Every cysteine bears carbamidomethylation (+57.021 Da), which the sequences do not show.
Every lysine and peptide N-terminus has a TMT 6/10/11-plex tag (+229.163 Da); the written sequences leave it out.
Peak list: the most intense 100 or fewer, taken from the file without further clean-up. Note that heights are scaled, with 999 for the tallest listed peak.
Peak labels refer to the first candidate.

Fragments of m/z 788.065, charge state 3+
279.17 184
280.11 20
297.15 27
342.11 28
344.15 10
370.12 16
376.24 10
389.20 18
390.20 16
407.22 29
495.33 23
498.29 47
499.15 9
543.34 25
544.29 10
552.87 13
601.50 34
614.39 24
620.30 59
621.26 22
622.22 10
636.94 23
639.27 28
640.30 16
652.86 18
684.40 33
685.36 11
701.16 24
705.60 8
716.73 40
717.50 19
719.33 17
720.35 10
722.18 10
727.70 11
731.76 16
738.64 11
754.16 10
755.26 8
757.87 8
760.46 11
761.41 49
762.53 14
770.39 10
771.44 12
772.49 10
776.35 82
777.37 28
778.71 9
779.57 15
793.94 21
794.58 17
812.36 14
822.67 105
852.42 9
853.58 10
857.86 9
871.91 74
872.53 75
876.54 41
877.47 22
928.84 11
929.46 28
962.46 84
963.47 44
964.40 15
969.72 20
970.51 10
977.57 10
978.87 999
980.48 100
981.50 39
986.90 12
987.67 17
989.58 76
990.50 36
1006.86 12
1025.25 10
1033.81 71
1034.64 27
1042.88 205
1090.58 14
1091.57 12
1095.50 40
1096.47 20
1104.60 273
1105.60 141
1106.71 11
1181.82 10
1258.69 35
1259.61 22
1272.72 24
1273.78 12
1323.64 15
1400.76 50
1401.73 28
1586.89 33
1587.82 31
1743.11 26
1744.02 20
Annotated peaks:
279.17 y2 +PY
407.22 y3 +Q
620.30 y5 +NV
776.35 y7 +GV
962.46 y8 +W
1090.58 y9 +Q
1258.69 y11 +PA
543.34 b3 +ALE
614.39 b4 +A
761.41 b5 +F
876.54 b6 +D
989.58 b7 +L
1104.60 b8 +D
601.50 b9²⁺ +P
1272.72 b10 +A
636.94 b10²⁺
1400.76 b11 +Q
1586.89 b12 +W
793.94 b12²⁺
822.67 b13²⁺ +G
871.91 b14²⁺ +V
978.87 b16²⁺ +NV
1042.88 b17²⁺ +Q
969.72 b16-H2O²⁺
544.29 b3 iso1
621.26 y5 iso1
762.53 b5 iso1
777.37 y7 iso1
877.47 b6 iso1
963.47 y8 iso1
990.50 b7 iso1
1091.57 y9 iso1
1105.60 b8 iso1
1259.61 y11 iso1
1273.78 b10 iso1
1401.73 b11 iso1
1587.82 b12 iso1
Candidate peptides: {"ALEAFDLDPAQWGVNVQPY": "99%"}
Modified residues: only the fixed ones; Chemical formula: C107[13C]4H161N24[15N]O32; Calculated mass: 2361.1844 Da; Explained intensity: 70%; Bonds covered: 14 of 18; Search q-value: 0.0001; Taxon: Rattus norvegicus; Observed mass: 2361.173 Da; Stretches of unproven order: A1-E3, N15-V16, P18-Y19

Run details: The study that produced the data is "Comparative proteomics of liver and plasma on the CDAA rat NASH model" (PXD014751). Derived from Rattus norvegicus. Conditions of this sample: strain: Han Wistar (RjHan:WI); time: 12 weeks on diet; diet: CDAA and CSAA animals mixed in one TMT plex. Cleavage enzyme: trypsin. Recorded with CID fragmentation (instrument: Orbitrap Fusion Lumos). Fragment m/z values are accurate only to about 0.5.